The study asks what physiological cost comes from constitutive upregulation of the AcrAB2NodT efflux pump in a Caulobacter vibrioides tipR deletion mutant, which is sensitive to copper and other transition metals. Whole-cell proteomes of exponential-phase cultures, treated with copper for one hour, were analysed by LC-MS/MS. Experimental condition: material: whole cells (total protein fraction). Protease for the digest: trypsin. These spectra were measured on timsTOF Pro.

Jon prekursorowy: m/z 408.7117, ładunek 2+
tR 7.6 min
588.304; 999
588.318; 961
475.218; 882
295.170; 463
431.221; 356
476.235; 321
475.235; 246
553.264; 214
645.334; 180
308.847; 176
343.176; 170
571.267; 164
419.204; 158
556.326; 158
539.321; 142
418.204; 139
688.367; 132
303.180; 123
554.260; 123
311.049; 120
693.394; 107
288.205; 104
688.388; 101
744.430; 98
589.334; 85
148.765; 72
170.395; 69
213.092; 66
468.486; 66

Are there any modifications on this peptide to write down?
Modifications to report: none.

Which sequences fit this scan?
EVLGDGAR
Reliability: confident

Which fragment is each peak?
303.180 y3+, 418.204 y4+, 475.218 y5+, 553.264 b6-H2O+, 571.267 b6+, 588.304 y6+

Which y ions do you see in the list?
y3, y4, y5 and y6.

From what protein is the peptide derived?
NifU-like domain protein (CC_0062, Q9AC07), residues 55 to 62.

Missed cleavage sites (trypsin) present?
Missed sites: 0.

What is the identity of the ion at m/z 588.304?
What appears at m/z 588.304 is y6+, namely the last 6 residues (LGDGAR), charge 1+.